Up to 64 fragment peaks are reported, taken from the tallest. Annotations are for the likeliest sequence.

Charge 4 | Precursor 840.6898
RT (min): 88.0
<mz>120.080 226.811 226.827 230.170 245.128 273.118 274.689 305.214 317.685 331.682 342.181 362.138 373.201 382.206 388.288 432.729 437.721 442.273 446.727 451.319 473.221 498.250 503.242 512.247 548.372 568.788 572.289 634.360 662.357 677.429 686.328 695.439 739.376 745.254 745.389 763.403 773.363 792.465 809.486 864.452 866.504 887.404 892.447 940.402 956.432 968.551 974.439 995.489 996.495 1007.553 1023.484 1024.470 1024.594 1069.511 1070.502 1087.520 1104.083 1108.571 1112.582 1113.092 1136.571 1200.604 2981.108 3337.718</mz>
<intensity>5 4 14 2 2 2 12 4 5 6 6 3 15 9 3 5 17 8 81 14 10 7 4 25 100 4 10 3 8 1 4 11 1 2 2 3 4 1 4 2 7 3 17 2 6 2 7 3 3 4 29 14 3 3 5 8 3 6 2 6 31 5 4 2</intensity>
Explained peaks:
120.08 F immonium
245.13 int(PF)
273.12 int(TGN)
274.69 y(2)^2
305.21 cleaved tag
331.68 b(3)^2
342.18 int(PPF)
362.14 int(TEM)
373.20 b(4)-18^2
382.21 b(4)^2
437.72 b(5)-18^2
442.27 b(1)
446.73 b(5)^2
451.32 y(1)
473.22 int(PPFM)
503.24 b(6)-18^2
512.25 b(6)^2
548.37 y(2)
568.79 b(7)^2
572.29 int(PPFMV)
634.36 a(3)
662.36 b(3)
677.43 y(3)-18
686.33 int(PPFMVN)
695.44 y(3)
739.38 b(10)^2
745.39 b(4)-18
763.40 b(4)
809.49 y(4)
864.45 a(5)
866.50 y(5)
892.45 b(5)
995.49 a(6)
996.50 a(6) M+1
1007.55 y(7)-17
1023.48 b(6)
1104.08 y(18)-17^2
1108.57 a(7)
1112.58 y(18)^2
1136.57 b(7)
Possible sequences: {"(+304.21)-HGYTEMIPPFMVNSNSLLGTGNFPK(+304.21)": 0.99}
Modified residues: a TMTpro tag on the N-terminus and a TMTpro tag on K25 | Monoisotopic mass: 3358.7339 Da | Share of listed intensity explained: 80% | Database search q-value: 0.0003 | Neutral mass: 3358.730 Da

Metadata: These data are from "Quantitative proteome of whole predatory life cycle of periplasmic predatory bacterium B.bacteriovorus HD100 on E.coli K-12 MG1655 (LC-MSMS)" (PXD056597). The sample under study is from Bdellovibrio bacteriovorus HD100. Recorded for this sample: strain: HD100 and K-12 MG1655; material: cell pellet; genotype: wild type; medium: Ca/HEPES buffer. Digestion enzyme: trypsin. Measurements were performed with Orbitrap Fusion Lumos as the instrument.